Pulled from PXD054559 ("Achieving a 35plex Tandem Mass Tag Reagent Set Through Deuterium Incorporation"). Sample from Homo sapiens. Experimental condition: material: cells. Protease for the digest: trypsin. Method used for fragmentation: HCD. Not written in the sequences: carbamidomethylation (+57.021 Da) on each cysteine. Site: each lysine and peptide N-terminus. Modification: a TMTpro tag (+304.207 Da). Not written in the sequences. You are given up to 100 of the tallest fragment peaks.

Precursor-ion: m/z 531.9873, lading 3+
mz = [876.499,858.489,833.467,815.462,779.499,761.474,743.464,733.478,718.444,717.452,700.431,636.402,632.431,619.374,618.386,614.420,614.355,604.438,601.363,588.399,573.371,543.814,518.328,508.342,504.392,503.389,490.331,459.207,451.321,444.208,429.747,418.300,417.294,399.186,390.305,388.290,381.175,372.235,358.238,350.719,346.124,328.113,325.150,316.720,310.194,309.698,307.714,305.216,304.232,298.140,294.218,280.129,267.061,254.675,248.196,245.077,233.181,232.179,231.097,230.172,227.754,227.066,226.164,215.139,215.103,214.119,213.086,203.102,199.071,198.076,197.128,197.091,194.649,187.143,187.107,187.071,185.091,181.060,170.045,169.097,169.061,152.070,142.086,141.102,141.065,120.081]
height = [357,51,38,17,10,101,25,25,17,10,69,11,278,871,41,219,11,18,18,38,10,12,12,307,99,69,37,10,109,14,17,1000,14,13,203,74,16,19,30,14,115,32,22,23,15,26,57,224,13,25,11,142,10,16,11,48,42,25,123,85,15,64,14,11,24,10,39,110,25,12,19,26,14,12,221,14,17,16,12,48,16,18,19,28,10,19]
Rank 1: LITEDVQ(-17.03)GK
Assignment confidence: 35%
Lower-ranked matches: other (65%)
Observed mass: 1592.940 Da
Annotated peaks:
141.07 int. Q(-17.03)G-CO
169.06 int. Q(-17.03)G
187.11 int. DV-CO
187.14 int. IT-CO
197.13 int. IT-H2O
203.10 int. TE-CO
213.09 int. TE-H2O
215.10 int. DV
215.14 int. IT
226.16 y1++
227.07 int. ED-H2O
231.10 int. TE
245.08 int. ED
254.68 y2++
305.22 tag ion
310.19 y3++
328.11 int. TED-H2O
346.12 int. TED
390.31 a1
418.30 b1
451.32 y1
459.21 int. ITED
490.33 y2-H2O
503.39 a2
508.34 y2
601.36 y3-H2O
604.44 a3
614.42 b3-H2O
619.37 y3
632.43 b3
700.43 y4-H2O
718.44 y4
733.48 a4
743.46 b4-H2O
761.47 b4
815.46 y5-H2O
833.47 y5
858.49 b5-H2O
876.50 b5